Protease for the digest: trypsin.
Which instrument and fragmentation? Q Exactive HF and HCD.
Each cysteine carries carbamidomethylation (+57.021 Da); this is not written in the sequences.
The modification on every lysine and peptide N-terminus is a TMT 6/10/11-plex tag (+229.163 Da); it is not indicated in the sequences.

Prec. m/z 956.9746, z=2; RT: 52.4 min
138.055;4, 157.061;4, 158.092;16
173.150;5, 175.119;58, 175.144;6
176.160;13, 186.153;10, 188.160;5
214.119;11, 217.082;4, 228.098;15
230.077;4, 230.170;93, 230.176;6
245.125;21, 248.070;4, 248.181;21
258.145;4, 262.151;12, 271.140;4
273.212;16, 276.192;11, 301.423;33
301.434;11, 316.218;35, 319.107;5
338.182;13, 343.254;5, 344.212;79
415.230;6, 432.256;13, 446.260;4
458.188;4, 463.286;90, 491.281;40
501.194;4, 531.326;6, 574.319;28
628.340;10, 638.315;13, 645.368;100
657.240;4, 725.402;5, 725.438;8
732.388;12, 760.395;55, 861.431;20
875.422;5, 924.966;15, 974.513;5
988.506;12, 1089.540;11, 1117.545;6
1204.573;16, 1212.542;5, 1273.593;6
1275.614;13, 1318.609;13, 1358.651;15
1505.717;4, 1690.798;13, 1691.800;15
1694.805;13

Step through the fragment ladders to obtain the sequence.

The precursor sits at m/z 956.9746 with charge 2+, so the neutral mass is 1911.935 Da.

y ions read from the C-terminal end; the starting point is water plus a proton (19.018):
y1 175.119: +156.101 = R
y2 262.151: +87.032 = S
y4 432.256: +170.105 = a gap that may be A + V, or G + L/I (this step gives no order)
y5 531.326: +99.070 = V
y6 645.368: +114.042 = N
y7 760.395: +115.027 = D
y8 875.422: +115.027 = D
y9 988.506: +113.084 = L/I
y10 1117.545: +129.039 = E
y11 1204.573: +87.028 = S
y12 1275.614: +71.041 = A
Last y ion to whole peptide (MH+): 637.33 = a gap, not read here

Starting from a proton (1.007), the b series reads from the N-terminus:
b1 344.212: +343.205 = N with the terminal +229.16
b2 491.281: +147.069 = F
b3 638.315: +147.034 = M(+15.99)

These steps get as far as NFM[Oxidation]ASELDDNV(170.105 Da)SR, leaving the gaps open. L stands for leucine or isoleucine, which have the same mass.

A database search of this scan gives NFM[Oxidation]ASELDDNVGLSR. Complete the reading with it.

GL accounts for the 170.105 gap (calc. 170.106).
Calculated mass 1911.920 Da; observed 1911.935 Da.

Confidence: very likely
Peak labels: 158.09 is y1-NH3; 175.12 is y1; 214.12 is NV internal; 217.08 is SE internal; 230.08 is DN internal; 230.17 is tag ion; 245.13 is y2-NH3; 258.15 is GLS internal; 262.15 is y2; 271.14 is NVG internal; 316.22 is a1; 344.21 is b1; 415.23 is y4-NH3; 432.26 is y4; 458.19 is LDDN internal; 463.29 is a2; 491.28 is b2; 531.33 is y5; 574.32 is b3-CH4SO; 628.34 is y6-NH3; 638.32 is b3; 645.37 is y6; 732.39 is b5-CH4SO; 760.40 is y7; 861.43 is b6-CH4SO; 875.42 is y8; 924.97 is parent-CH4SO²⁺; 974.51 is b7-CH4SO; 988.51 is y9; 1089.54 is b8-CH4SO; 1117.55 is y10; 1204.57 is y11; 1275.61 is y12; 1318.61 is b10-CH4SO; 1358.65 is y13-CH4SO; 1505.72 is y14-CH4SO